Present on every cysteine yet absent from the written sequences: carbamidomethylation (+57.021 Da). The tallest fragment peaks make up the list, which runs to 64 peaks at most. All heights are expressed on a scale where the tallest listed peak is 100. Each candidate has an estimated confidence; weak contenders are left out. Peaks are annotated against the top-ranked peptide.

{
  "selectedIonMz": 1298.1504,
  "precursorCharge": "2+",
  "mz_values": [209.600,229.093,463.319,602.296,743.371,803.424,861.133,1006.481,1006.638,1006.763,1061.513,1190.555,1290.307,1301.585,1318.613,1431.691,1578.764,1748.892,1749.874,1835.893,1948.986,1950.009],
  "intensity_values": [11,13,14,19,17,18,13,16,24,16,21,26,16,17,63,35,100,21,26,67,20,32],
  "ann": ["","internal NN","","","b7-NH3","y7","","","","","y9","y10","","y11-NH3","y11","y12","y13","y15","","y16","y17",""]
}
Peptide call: FANNSLLSGIFLQEEENNESIVK
Certainty: 90%
Alternatives: -
Molecular formula: C114H179N29O40; Calculated monoisotopic mass: 2594.2864 Da; Precursor mass error: -0.1 ppm; Intensity explained: 69%; Bonds covered: 9 of 22; Organism: Saccharomyces cerevisiae; Observed mass: 2594.286 Da; Order not shown by the fragments: F1-L6, G9-I10, N17-K23

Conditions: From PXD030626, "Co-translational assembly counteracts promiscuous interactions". Organism of origin: Saccharomyces cerevisiae. Experimental condition: material: affinity pull-down eluate. Proteins were digested with trypsin. Which instrument? Orbitrap Fusion Lumos. These are deconvoluted peaks, so an ion of higher charge, the precursor included, can appear at its 1+ m/z.